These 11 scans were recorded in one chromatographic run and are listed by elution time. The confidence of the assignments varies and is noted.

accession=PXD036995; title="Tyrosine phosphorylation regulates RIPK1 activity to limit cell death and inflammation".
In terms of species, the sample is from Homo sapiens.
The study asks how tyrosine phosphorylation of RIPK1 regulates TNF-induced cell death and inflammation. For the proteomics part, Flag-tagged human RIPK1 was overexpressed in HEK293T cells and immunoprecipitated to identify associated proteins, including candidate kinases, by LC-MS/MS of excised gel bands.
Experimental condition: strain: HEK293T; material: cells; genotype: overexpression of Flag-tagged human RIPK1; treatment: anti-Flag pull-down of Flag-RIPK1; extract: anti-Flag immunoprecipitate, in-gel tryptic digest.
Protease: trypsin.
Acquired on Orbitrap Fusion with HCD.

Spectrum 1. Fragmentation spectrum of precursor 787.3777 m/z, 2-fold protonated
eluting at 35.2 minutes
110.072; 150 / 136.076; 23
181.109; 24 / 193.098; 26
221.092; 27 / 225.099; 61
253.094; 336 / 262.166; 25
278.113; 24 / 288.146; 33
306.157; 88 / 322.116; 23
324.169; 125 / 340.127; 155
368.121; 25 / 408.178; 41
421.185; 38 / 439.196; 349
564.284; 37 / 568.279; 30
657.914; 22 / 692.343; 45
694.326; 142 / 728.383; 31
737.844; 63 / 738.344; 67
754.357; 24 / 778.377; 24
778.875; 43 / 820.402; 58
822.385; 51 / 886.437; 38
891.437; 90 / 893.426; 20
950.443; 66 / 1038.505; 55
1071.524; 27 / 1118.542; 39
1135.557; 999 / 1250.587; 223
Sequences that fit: {"VSHDPFAQQRPYE": "99%"}
Modified residues: none
Elemental formula: C70H100N20O22
Taxon: Homo sapiens
Marked peaks:
H immonium: 110.07
Y immonium: 136.08
internal-SH: 225.10
internal-HD: 253.09
b3-H2O+: 306.16
internal-SHD-H2O: 322.12
b3+: 324.17
internal-SHD: 340.13
y3+: 408.18
b4-H2O+: 421.19
b4+: 439.20
y4+: 564.28
y9++: 568.28
y5+: 692.34
y11++: 694.33
internal-PFAQQR: 728.38
y12++: 737.84
y12++ isotope: 738.34
b7+: 754.36
precursor-H2O++: 778.38
precursor-H2O++ isotope: 778.88
y6+: 820.40
y7+: 891.44
y8+: 1038.51
y9-NH3+: 1118.54
y9+: 1135.56
y10+: 1250.59

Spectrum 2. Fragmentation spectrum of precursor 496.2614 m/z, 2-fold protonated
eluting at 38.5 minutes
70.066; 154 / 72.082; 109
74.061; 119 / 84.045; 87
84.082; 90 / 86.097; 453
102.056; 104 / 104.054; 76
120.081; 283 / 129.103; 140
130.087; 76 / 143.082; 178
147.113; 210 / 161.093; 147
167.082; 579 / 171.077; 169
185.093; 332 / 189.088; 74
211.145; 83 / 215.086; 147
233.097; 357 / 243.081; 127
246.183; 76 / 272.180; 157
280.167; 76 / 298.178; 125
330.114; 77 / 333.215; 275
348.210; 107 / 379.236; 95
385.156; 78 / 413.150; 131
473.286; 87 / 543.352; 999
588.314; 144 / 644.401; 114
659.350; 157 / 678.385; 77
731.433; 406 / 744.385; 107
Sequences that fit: {"EMSTPLSVK": "99%"}
Modified residues: none
Elemental formula: C42H74N10O15S
Taxon: Homo sapiens
Marked peaks:
P immonium: 70.07
V immonium: 72.08
T immonium: 74.06
E-H2O immonium: 84.05
K-NH3 immonium: 84.08
L/I immonium: 86.10
a1+: 102.06
M immonium: 104.05
y1-H2O+: 129.10
y1-NH3+: 130.09
y1+: 147.11
internal-ST-CO: 161.09
internal-ST-H2O: 171.08
internal-ST: 189.09
internal-PL: 211.15
a2+: 233.10
b2-H2O+: 243.08
y2+: 246.18
y5++: 272.18
internal-PLS-H2O: 280.17
internal-PLS: 298.18
b3-H2O+: 330.11
y3+: 333.22
y5+: 543.35
y6+: 644.40
y7+: 731.43

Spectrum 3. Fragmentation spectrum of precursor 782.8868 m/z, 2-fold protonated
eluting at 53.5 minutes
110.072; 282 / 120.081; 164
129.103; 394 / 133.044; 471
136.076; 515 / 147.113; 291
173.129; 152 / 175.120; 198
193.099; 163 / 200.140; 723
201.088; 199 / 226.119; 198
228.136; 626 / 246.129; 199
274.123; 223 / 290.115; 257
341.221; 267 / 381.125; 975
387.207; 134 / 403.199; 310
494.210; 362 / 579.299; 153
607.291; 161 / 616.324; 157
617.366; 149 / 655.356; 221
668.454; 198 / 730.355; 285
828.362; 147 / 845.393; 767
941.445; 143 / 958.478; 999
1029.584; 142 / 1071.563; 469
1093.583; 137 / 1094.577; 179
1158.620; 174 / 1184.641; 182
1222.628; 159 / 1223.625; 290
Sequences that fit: {"GYC(cam)LIIN(deam)NHNFAK": "55%", "GYC(cam)LIINN(deam)HNFAK": "40%"}
The fragments leave the site open.
Taxon: Homo sapiens
Marked peaks (first sequence):
H immonium: 110.07
F immonium: 120.08
y1-H2O+: 129.10
C(cam) immonium: 133.04
Y immonium: 136.08
y1+: 147.11
a2+: 193.10
y2-H2O+: 200.14
internal-C(cam)L-CO: 246.13
internal-C(cam)L: 274.12
b3+: 381.13
internal-C(cam)LI: 387.21
b4+: 494.21
a5+: 579.30
b5+: 607.29
y5+: 616.32
y7-NH3+: 828.36
y7+: 845.39
y8-NH3+: 941.45
y8+: 958.48
y9+: 1071.56
y10+: 1184.64

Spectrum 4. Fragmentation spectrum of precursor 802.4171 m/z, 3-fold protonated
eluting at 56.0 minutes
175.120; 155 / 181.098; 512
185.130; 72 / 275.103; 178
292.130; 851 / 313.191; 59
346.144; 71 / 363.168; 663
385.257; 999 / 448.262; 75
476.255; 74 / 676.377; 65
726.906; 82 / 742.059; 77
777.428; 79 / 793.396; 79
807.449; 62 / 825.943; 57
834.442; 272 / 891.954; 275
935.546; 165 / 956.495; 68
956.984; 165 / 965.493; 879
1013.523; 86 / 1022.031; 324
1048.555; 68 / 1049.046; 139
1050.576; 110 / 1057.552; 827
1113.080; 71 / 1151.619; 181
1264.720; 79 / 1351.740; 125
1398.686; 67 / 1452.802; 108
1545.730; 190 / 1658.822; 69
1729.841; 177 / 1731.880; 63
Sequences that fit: {"YQAIFDNTTSLTDKH(cam)LDPIR": "65%", "YQAIFDNTTSLTDKHLD(cam)PIR": "5%"}
The fragments leave the site open.
Marked peaks (first sequence):
y1+: 175.12
internal-AI: 185.13
b2-NH3+: 275.10
b2+: 292.13
internal-QAI: 313.19
b3-NH3+: 346.14
b3+: 363.17
y3+: 385.26
b4+: 476.26
y11++: 676.38
y12++: 726.91
y13++: 777.43
y6+: 807.45
y14++: 834.44
y15++: 891.95
y7+: 935.55
y16-H2O++: 956.50
y16-NH3++: 956.98
y16++: 965.49
y17-NH3++: 1013.52
y17++: 1022.03
y18-H2O++: 1048.56
y18-NH3++: 1049.05
y8+: 1050.58
y18++: 1057.55
y19-NH3++: 1113.08
y9+: 1151.62
y10+: 1264.72
y11+: 1351.74
y12+: 1452.80

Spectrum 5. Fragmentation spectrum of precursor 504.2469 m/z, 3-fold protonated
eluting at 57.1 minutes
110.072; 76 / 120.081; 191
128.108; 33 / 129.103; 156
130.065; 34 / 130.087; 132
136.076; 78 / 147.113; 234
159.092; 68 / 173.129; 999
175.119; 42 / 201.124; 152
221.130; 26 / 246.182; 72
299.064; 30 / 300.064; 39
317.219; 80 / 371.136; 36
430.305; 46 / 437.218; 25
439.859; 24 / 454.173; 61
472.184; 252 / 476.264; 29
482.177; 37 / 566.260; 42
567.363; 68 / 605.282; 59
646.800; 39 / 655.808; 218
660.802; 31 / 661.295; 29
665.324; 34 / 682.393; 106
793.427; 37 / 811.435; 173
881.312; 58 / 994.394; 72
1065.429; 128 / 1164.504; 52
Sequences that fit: {"SLTN(-nh3)DWEDHLAVK": "70%"}
Marked peaks:
H immonium: 110.07
y1-H2O+: 129.10
y1-NH3+: 130.09
y1+: 147.11
W immonium: 159.09
a2+: 173.13
b2+: 201.12
y2+: 246.18
y3+: 317.22
y4+: 430.31
internal-DHLA: 437.22
y5+: 567.36
y10++: 605.28
y11-H2O++: 646.80
y11++: 655.81
y6+: 682.39
y7-H2O+: 793.43
y7+: 811.44

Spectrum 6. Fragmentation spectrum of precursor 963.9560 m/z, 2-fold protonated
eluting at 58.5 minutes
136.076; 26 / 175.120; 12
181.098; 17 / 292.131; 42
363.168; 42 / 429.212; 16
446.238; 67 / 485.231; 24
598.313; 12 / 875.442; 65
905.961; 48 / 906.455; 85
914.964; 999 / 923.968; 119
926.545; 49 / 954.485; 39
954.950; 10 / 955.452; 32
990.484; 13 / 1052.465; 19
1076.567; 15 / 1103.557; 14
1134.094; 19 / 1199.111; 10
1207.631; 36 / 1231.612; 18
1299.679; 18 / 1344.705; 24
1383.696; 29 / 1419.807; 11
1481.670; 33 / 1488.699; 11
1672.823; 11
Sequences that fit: {"RMQS(ph)LQLDC(cam)VAVPSSR": "95%"}
Modified residues: phosphorylation on S4 and carbamidomethylation on C9
Elemental formula: C75H132N25O28PS2
Taxon: Homo sapiens
Marked peaks:
y1+: 175.12
y4-NH3+: 429.21
y4+: 446.24
b4-H3PO4+: 485.23
b5-H3PO4+: 598.31
y8+: 875.44
precursor-H3PO4++: 914.96
b8-H3PO4+: 954.49
precursor-H2O++: 954.95
b8+: 1052.47
y10+: 1103.56
y11+: 1231.61
y12+: 1344.71
b12-H3PO4+: 1383.70
b12+: 1481.67
y15-H3PO4+: 1672.82

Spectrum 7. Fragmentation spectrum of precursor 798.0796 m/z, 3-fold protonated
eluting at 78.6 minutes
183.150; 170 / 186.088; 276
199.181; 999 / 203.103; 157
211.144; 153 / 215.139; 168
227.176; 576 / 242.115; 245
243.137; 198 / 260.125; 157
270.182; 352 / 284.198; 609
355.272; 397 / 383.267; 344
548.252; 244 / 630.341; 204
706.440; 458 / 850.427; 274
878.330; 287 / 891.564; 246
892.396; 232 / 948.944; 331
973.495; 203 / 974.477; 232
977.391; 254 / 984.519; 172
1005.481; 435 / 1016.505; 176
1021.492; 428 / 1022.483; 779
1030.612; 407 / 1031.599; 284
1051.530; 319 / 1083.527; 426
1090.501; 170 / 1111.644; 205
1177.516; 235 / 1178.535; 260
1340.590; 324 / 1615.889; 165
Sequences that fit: {"LLGVIIEEGKYSLVM(diox)EYM(ox)EK": "40%"}
Marked peaks:
a2+: 199.18
internal-IE-CO: 215.14
b2+: 227.18
internal-IE: 243.14
internal-LGV: 270.18
b3+: 284.20
a4+: 355.27
b4+: 383.27
y6+: 878.33
y14++: 892.40
y15++: 948.94
y7+: 977.39
y16++: 1005.48
y18-CH4SO++: 1051.53
y18++: 1083.53
y9+: 1177.52
y10+: 1340.59

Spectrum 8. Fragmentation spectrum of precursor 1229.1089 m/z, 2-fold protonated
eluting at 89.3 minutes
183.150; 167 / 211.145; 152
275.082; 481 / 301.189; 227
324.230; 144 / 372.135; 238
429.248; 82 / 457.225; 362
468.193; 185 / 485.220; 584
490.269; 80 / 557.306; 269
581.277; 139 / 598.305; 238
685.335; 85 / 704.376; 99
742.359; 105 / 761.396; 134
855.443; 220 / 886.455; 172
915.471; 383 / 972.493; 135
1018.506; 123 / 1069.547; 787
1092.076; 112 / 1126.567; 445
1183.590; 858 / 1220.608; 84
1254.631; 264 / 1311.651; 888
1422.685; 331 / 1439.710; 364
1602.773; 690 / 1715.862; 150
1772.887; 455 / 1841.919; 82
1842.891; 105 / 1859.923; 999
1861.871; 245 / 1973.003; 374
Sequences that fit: {"C(cam)NPIISGLYQGAGGPGPGGFGAQGPK": "99%"}
Modified residues: carbamidomethylation on C1
Elemental formula: C108H165N31O33S
Taxon: Homo sapiens
Marked peaks:
internal-PI-CO: 183.15
internal-PI: 211.15
b2+: 275.08
y3+: 301.19
internal-PII: 324.23
b3+: 372.14
y4+: 429.25
a4+: 457.23
b4-NH3+: 468.19
b4+: 485.22
y6+: 557.31
b5-NH3+: 581.28
b5+: 598.31
b6+: 685.34
y7+: 704.38
b7+: 742.36
y8+: 761.40
b8+: 855.44
y10+: 915.47
y11+: 972.49
b9+: 1018.51
y12+: 1069.55
y24++: 1092.08
y13+: 1126.57
y14+: 1183.59
y15+: 1254.63
y16+: 1311.65
y17-NH3+: 1422.69
y17+: 1439.71
y18+: 1602.77
y19+: 1715.86
y20+: 1772.89
y21-NH3+: 1842.89
y21+: 1859.92
y22+: 1973.00

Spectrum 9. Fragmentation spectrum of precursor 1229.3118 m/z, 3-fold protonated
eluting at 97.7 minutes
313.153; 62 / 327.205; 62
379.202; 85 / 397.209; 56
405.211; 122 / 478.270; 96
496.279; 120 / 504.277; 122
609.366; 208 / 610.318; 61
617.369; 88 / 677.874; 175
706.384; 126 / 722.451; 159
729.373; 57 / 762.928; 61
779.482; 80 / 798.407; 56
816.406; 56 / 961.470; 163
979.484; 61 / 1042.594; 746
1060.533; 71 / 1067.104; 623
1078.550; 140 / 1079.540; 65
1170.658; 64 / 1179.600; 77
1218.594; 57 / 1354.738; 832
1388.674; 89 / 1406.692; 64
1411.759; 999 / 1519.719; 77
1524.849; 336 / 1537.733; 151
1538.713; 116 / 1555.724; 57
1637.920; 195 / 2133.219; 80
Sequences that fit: no reliable match

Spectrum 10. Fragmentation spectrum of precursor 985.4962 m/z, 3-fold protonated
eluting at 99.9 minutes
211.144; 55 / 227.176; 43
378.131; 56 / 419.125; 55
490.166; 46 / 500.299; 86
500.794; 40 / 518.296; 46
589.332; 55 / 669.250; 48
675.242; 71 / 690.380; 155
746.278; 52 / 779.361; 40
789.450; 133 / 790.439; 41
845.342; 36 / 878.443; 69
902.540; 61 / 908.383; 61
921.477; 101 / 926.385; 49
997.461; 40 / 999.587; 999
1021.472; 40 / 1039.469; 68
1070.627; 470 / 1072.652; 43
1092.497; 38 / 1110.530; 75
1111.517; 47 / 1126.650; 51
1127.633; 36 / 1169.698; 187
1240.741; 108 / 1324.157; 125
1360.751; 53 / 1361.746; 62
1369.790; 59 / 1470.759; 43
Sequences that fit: {"FDDYQGSLLAGQC(cam)EEAVAPLVTATIER as its M+1 isotope": "90%"}
Modified residues: carbamidomethylation on C13
Elemental formula: C128H201N33O45S
Taxon: Homo sapiens
Marked peaks:
internal-PL: 211.14
internal-LL: 227.18
b3+: 378.13
internal-C(cam)EE: 419.13
internal-C(cam)EEA: 490.17
y9++: 500.30
y4+: 518.30
y5+: 589.33
b5+: 669.25
y6+: 690.38
y7+: 789.45
y8+: 902.54
b8-H2O+: 908.38
b8+: 926.39
y9+: 999.59
b9-H2O+: 1021.47
b9+: 1039.47
y10+: 1070.63
b10-H2O+: 1092.50
b10+: 1110.53
y11+: 1169.70
y12+: 1240.74
y13+: 1369.79

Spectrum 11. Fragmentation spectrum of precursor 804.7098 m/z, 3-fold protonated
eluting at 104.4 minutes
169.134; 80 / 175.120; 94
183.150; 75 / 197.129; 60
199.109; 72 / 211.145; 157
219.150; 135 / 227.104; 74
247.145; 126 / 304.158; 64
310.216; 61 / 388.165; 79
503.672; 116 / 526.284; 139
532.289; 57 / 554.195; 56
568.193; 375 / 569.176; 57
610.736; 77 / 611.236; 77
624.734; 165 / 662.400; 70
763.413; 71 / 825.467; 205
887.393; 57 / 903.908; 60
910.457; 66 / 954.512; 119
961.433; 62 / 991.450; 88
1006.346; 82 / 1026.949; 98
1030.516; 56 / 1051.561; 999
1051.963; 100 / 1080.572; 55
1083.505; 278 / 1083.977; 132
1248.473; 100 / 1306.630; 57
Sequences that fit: {"VFIMDSC(cam)DELIPEYLNFIR with a potassium ion in place of a proton (+37.956 Da) (unlocalised)": "90%"}
Taxon: Homo sapiens
Marked peaks:
y1+: 175.12
internal-IP-CO: 183.15
internal-PE-CO: 199.11
internal-IP: 211.15
a2+: 219.15
internal-PE: 227.10
b2+: 247.15
y8++: 526.28
y4-NH3+: 532.29
y5+: 662.40
y6+: 825.47
y14++: 903.91
y7+: 954.51
y15++: 961.43
b8+: 1006.35
y16++: 1026.95
y8+: 1051.56
b10+: 1248.47